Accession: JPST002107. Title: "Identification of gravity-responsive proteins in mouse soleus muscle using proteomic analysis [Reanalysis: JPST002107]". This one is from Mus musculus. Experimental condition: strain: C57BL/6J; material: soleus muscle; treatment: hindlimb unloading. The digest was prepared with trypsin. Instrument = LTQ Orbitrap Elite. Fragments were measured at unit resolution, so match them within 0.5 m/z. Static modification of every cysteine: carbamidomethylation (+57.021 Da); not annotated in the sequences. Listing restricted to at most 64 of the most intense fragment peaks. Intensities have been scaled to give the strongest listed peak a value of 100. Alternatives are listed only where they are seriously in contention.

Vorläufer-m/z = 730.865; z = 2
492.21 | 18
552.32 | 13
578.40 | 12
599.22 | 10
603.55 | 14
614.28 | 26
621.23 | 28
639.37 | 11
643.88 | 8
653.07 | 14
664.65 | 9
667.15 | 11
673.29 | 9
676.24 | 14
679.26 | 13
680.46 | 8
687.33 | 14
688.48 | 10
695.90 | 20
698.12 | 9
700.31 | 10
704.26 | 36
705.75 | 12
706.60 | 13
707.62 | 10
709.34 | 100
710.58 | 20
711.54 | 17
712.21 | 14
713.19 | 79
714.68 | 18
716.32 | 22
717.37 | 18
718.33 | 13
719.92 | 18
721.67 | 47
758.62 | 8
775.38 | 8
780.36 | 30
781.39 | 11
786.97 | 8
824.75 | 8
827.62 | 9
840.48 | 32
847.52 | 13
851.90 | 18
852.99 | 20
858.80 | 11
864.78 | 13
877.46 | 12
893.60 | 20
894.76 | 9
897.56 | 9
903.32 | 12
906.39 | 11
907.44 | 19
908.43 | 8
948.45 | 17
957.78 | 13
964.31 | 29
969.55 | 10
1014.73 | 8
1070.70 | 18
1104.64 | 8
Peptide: [Carbamyl]-LAEQELIETSER
Certainty: strong
Calculated monoisotopic mass: 1459.7155 Da
Explained intensity: 27%
Bond coverage: 4 of 11
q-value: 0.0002
Neutral mass: 1459.715 Da
Explained peaks: 492.21: y4+, 621.23: y5+, 847.52: y7+, 1104.64: y9+, 614.28: b5+, 840.48: b7+, 969.55: b8+, 716.32: y6-H2O+, 709.34: b6-H2O+, 721.67: precursor-H2O++